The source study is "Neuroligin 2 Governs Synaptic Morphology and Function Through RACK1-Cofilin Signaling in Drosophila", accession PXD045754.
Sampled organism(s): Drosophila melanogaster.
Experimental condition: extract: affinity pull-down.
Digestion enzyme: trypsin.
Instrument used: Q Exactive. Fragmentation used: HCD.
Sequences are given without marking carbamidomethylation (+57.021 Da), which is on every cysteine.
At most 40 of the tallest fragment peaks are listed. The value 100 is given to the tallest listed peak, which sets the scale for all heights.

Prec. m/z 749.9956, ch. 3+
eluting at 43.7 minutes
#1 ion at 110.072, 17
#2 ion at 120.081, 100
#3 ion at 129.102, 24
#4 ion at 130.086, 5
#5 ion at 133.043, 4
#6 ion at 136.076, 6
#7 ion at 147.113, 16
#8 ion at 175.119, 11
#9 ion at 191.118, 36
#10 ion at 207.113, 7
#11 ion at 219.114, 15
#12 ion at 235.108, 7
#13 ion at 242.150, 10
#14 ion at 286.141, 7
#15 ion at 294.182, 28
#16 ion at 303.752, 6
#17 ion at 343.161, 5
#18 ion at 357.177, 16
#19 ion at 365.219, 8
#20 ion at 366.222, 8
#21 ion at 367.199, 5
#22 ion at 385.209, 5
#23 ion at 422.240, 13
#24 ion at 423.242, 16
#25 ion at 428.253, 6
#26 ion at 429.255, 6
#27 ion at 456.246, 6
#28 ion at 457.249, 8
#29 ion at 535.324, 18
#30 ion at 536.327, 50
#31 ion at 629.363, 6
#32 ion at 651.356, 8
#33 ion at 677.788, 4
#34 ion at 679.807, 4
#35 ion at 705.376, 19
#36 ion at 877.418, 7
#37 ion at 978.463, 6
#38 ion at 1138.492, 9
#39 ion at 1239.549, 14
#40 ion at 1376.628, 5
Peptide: AFFSCTSAHTCTGDGTAMVAR
Match confidence: 0.90
PTMs: only the fixed ones
Elemental formula: C92H142N28O32S3
Calculated mass: 2246.9507 Da
Bonds covered: 8 of 20
Taxon: Drosophila melanogaster
Ion assignments:
| m/z | ion |
|---|---|
| 110.072 | imm H |
| 120.081 | imm F |
| 133.043 | imm C(cam) |
| 175.119 | y1 |
| 191.118 | a2 |
| 207.113 | int FS-28 |
| 219.114 | b2 |
| 235.108 | int FS |
| 679.807 | y13-18^2+ |
| 705.376 | y7 |
| 877.418 | y9 |
| 978.463 | y10 |
| 1138.492 | y11 |
| 1239.549 | y12 |
| 1376.628 | y13 |